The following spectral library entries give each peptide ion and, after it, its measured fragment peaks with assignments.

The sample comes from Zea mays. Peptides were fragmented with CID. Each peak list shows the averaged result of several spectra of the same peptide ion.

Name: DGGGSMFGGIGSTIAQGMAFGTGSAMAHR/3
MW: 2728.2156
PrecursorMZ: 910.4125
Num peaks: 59
356.113 28 b5-H2O
374.124 29 b5
383.209 14 y3
411.156 14
429.166 22
459.162 11
469.143 14
487.153 43 b6-H2O
505.163 37 b6
514.248 11 y4
517.737 13 y10++
525.330 25
553.257 12 y11++
585.283 16 y5
596.368 25
624.235 19 a7
634.220 33 b7-H2O
652.230 51 b7
672.317 14 y6
691.243 14 b8-H2O
709.252 20 b8
710.410 31
711.318 14 y14++
711.816 14 y14++ isotope
729.335 37 y7
746.833 20 y15++
747.330 34 y15++ isotope
748.262 15 b9-H2O
766.273 24 b9
771.428 31
817.474 64
823.489 27
830.382 22 y8
851.361 16 a10
853.900 11 y17++
854.398 14 y17++ isotope
861.344 16 b10-H2O
879.355 41 b10
880.513 12
887.403 80 y9
897.413 16 y18++
904.733 16 precursor-NH3+++
912.444 23
913.024 40
925.924 66 y19++
982.464 20 y20++
1002.551 49
1008.571 24
1010.975 37 y21++
1034.469 41 y10
1039.486 100 y22++
1105.509 30 y11
1113.020 67 y23++
1115.634 17
1178.541 23 y24++
1229.677 38
1293.569 16 y13
1300.716 24
1428.771 23
Certainty: 99%

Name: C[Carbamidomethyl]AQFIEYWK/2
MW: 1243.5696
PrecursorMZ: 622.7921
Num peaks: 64
212.631 10
322.152 13
333.186 26 y2
360.126 29 b3
376.190 9
416.254 10
462.172 16
470.728 9
479.210 23
493.287 10
496.249 26 y3
501.252 9
507.197 11 b4
534.780 9
558.286 10
564.253 10
566.786 83
571.312 9
585.785 22
594.295 10
602.263 13 b5-H2O
607.276 10 y4-H2O
607.321 9
613.777 26 precursor-H2O++
614.271 9 precursor-NH3++
614.318 21
625.288 61 y4
632.353 10
646.851 9
681.318 11
684.368 10
701.394 11
704.368 18
708.386 13
726.305 10
733.297 14
738.374 40 y5
772.919 10
773.418 15
799.438 12
800.393 18
807.398 28
816.469 21
827.369 9
831.402 28
839.384 11
849.435 9
877.455 11
885.440 100 y6
889.517 11
895.414 11
916.483 15
935.489 10
944.527 25
996.469 20 y7-NH3
999.511 10
1013.497 60 y7
1019.469 12
1034.548 15
1035.515 30
1044.601 11
1084.531 30 y8
1132.570 10
1133.558 19
Certainty: 99%

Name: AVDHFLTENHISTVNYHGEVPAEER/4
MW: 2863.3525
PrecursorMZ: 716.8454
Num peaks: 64
204.077 15
552.247 10 b5-H2O
568.769 12
569.246 14
571.214 12
571.260 13
574.263 12 b10-NH3++
579.289 14
582.766 28 b10++
593.282 14
601.286 58 y5
602.298 22 y5 isotope
613.292 20 y16+++
630.797 9 b11-NH3++
639.274 34
639.806 16
639.941 67
651.309 19 y17+++
651.316 15
652.328 9
674.315 11 b12-NH3++
674.557 20
683.341 14 b6
684.288 21
685.301 17
699.827 11
702.314 18
712.338 12 precursor-H2O++++
712.578 19 precursor-NH3++++
712.830 16 precursor-NH3++++ isotope
722.328 11 b19+++
746.694 12
750.845 14 y13++
766.356 18
794.365 47 y14++
794.857 33 y14++ isotope
806.329 11
807.346 13
807.366 10
813.333 27
815.058 11
829.395 15 y7
830.387 13 y7 isotope
832.392 21
839.902 14 b15++
843.376 9
850.898 17 y15++
851.411 18 y15++ isotope
852.368 58
852.414 18
853.863 22
885.858 11
886.415 36 y8
899.754 12
913.433 14 b8
919.358 14
921.424 11 b16++
958.406 100
990.401 52
1023.457 10
1023.464 13 y9
1027.467 28 b9
1042.528 15
1104.467 12
Certainty: 99%

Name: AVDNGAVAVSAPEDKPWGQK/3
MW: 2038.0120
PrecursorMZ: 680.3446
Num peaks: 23
286.134 24 b3
287.095 26 int(DNG)
341.102 20
358.131 21 int(DNGA)
440.173 35 b5-NH3
511.208 41 b6-NH3
542.769 24 y9++
615.319 51 y5
621.802 23 y11++
671.332 30 y12++
706.856 57 y13++
743.413 24 y6
744.406 12 y6 isotope
756.387 52 y14++
791.904 19 y15++
820.419 36 y16++
877.433 34 y17++
926.438 33 y18-NH3++
934.952 100 y18++
1084.533 77 y9
1155.569 26 y10
1242.608 41 y11
1412.711 20 y13
Certainty: 99%

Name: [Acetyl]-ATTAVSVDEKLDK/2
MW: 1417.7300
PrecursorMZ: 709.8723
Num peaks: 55
197.089 12 b2-H2O
215.100 7 b2
240.132 5 int(EK-H2O)
245.077 6 int(DE)
254.110 7
256.126 8
258.144 6 int(EK)
262.137 9 y2
270.144 7
272.122 6
280.127 36
298.138 100 b3-H2O
302.133 9 int(SVD)
311.170 4
316.149 27 b3
325.149 5
343.156 5
351.163 6
355.158 5 int(DEK-H2O)
359.192 4 a4
369.174 88 b4-H2O
373.169 5 int(DEK)
375.221 14 y3
387.184 56 b4
431.171 8 int(SVDE)
468.240 6 b5-H2O
486.251 28 b5
503.315 14 y4
516.779 6 y9++
530.242 5
552.298 8 y10++
555.274 5 b6-H2O
559.268 7
573.280 7 b6
601.279 5
602.821 11 y11++
632.358 14 y5
653.345 15 y12++
672.349 10 b7
690.727 4
691.856 5
692.359 6
700.866 11 precursor-H2O++
711.841 17
712.343 23
729.377 5 y6-H2O
747.381 19 y6
771.424 6
787.378 10 b8
846.451 14 y7
886.446 4
933.483 64 y8
1032.550 40 y9
1103.588 18 y10
1204.633 5 y11
Certainty: 99%